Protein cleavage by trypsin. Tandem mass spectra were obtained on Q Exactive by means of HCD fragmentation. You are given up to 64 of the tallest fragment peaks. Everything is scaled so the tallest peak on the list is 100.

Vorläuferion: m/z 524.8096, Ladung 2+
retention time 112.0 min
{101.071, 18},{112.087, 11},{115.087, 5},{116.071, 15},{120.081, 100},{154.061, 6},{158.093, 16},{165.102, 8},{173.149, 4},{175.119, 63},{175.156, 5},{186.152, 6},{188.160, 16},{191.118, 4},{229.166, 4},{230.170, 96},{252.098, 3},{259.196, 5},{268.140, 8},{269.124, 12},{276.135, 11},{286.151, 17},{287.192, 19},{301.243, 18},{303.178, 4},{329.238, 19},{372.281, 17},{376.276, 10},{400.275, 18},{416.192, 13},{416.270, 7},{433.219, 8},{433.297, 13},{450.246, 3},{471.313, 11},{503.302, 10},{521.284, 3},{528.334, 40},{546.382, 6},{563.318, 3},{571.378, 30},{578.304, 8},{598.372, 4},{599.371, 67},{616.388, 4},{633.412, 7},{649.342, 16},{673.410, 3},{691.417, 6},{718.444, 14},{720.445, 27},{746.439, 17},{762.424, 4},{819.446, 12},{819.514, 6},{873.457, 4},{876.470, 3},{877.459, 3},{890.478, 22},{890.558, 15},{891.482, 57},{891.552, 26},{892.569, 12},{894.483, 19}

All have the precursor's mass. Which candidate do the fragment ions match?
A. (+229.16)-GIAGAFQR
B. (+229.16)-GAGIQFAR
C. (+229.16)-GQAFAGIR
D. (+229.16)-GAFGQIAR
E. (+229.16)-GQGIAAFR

Option A. Ion matches (b and y): 13 for A, 5 for B, 4 for C, 3 for D and 3 for E.

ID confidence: high
Identified fragments:
120.081 → imm F
230.170 → tag ion
599.371 → b5
175.119 → y1
528.334 → b4
571.378 → a5
287.192 → b1
101.071 → imm Q
400.275 → b2
746.439 → b6
372.281 → a2
286.151 → y2-NH3
649.342 → y6
158.093 → y1-NH3
718.444 → a6
471.313 → b3
112.087 → imm R-NH3
276.135 → int. FQ
578.304 → y5
433.219 → y3-NH3
259.196 → a1
303.178 → y2
762.424 → y7
521.284 → y4
450.246 → y3